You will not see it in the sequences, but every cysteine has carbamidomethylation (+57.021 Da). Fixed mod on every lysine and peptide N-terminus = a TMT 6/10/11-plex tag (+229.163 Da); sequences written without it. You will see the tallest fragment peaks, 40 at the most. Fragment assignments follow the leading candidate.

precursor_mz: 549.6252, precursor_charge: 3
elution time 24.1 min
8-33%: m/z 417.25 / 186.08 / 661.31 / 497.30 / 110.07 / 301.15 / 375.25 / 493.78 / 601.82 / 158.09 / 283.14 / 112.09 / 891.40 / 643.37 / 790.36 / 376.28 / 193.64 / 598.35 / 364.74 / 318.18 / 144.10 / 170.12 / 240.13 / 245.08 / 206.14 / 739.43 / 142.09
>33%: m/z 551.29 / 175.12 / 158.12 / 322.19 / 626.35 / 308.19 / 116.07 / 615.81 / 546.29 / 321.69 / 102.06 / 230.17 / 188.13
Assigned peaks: {"y1 +R": 175.12, "y2 +E[Methyl]": 318.18, "y3 +V": 417.25, "y4 +E": 546.29, "y5 +D": 661.31, "y6 +E": 790.36, "y7 +T": 891.40, "b1++ +R": 193.64, "b4 +AGE": 643.37, "b4++": 322.19, "b7++ +LTE": 493.78, "b8++ +D": 551.29, "b9++ +E": 615.81, "y1-NH3": 158.09, "y2-NH3": 301.15, "b3-NH3": 497.30, "b4-NH3": 626.35, "b5-NH3": 739.43, "int(ED)": 245.08, "E immonium": 102.06, "R-NH3 immonium": 112.09, "tag ion": 230.17}
Proposed peptides:
  RAGELTEDEVE[Methyl]R, probable, 90%
Modified residues: methylation on E11 | Elemental formula: C65[13C]4H116N19[15N]O26 | Precursor mass error: +3.9 ppm | Observed mass: 1645.854 Da | Residues whose order the peaks leave open: A2-E4

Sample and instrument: Source organism: Mus musculus. Conditions of this sample: strain: C57BL/6 background; material: tibialis anterior muscle; health: mixed: healthy and Duchenne muscular dystrophy models; time: 80 weeks of age; multiplexed genotypes: wild type, mdx, mdx52 (3 mice each); fraction: IEF fraction 43. Enzyme: trypsin. The instrument in this experiment was Q Exactive; ions were fragmented by HCD.